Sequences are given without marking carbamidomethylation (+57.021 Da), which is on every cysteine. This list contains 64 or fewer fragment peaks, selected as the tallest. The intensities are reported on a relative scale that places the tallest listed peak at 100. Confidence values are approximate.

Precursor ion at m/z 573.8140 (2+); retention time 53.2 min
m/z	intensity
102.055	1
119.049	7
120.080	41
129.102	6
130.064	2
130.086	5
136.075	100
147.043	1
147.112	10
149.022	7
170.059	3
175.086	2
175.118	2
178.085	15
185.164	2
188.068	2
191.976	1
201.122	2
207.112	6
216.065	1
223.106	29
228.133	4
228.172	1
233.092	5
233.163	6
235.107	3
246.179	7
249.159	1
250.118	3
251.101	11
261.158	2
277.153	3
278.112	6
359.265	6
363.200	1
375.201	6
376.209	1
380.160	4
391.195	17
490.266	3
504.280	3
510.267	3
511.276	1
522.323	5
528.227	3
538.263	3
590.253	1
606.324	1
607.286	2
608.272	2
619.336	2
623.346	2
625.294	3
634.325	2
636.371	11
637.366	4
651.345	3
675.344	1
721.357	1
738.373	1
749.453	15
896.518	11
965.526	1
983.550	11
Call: YSFLNYLVK
Certainty: very strong, 99%
PTMs: none
Molecular formula: C57H83N11O14
Theoretical neutral mass: 1145.6121 Da
Error: +1.2 ppm
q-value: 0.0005
Neutral mass: 1145.613 Da
Stretches of unproven order: none
Explained peaks: 147.11 (y1), 246.18 (y2), 359.27 (y3), 522.32 (y4), 636.37 (y5), 749.45 (y6), 896.52 (y7), 983.55 (y8), 251.10 (b2), 625.29 (b5), 129.10 (y1-18), 130.09 (y1-17), 619.34 (y5-17), 233.09 (b2-18), 380.16 (b3-18), 607.29 (b5-18), 608.27 (b5-17), 223.11 (a2), 207.11 (internal-SF-28), 228.13 (internal-LN), 233.16 (internal-FL-28), 235.11 (internal-SF), 249.16 (internal-YL-28), 250.12 (internal-NY-28), 261.16 (internal-FL), 277.15 (internal-YL), 278.11 (internal-NY), 375.20 (internal-FLN), 391.20 (internal-LNY), 490.27 (internal-NYLV), 504.28 (internal-LNYL), 538.26 (internal-FLNY), 120.08 (imm. F), 136.08 (imm. Y)

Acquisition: The peptides result from digestion with trypsin. Mass spectrometer used: Q Exactive HF-X.